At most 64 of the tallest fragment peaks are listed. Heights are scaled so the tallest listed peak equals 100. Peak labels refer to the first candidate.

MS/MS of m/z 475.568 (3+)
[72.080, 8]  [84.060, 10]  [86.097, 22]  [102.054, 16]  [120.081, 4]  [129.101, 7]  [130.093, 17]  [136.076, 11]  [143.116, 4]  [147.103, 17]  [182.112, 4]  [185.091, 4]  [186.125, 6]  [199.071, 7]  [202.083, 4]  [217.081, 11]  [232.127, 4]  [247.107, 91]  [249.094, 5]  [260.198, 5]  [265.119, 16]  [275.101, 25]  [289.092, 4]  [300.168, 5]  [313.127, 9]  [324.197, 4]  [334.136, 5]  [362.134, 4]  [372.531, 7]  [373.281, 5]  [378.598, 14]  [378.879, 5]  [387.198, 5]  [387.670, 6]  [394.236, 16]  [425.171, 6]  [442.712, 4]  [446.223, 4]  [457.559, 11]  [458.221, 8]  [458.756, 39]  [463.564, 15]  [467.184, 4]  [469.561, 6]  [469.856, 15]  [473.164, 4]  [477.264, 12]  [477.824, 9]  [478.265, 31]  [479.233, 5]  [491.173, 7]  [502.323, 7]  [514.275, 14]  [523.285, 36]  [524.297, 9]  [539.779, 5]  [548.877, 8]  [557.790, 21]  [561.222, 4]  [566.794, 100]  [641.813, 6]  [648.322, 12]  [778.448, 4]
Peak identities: 260.198 = y2 +LK | 373.281 = y3 +L | 502.323 = y4 +E | 394.236 = y6++ +RE | 458.756 = y7++ +E | 523.285 = y8++ +E | 566.794 = y9++ +S | 648.322 = y10++ +Y | 129.101 = y1-H2O | 514.275 = y8-H2O++ | 557.790 = y9-H2O++ | 275.101 = b2-H2O | 362.134 = b3-H2O | 491.173 = b4-H2O | 102.054 = a1 | 265.119 = a2 | 469.561 = parent-H2O+++ | 199.071 = int(SE-H2O) | 217.081 = int(SE) | 86.097 = immonium L/I | 136.076 = immonium Y
Proposed peptide: EYSEEREELLK - 99%
Modifications: none; Elemental formula: C61H97N15O24; Calculated mass: 1423.6831 Da; Explained intensity: 49%; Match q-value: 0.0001; Protein match: 30S ribosomal protein S1 (rpsA, G4SWF8); Location: 177-187; Protein's organism: Methylotuvimicrobium alcaliphilum; Measured neutral mass: 1423.682 Da

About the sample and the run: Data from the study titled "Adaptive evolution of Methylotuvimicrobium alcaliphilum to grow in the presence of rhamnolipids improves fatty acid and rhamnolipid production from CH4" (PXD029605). Sample source (organism): Methylotuvimicrobium alcaliphilum 20Z. Sample conditions: material: cells; medium: Pi medium with methane. The protease used was trypsin. Instrument | 6550 iFunnel Q-TOF LC/MS.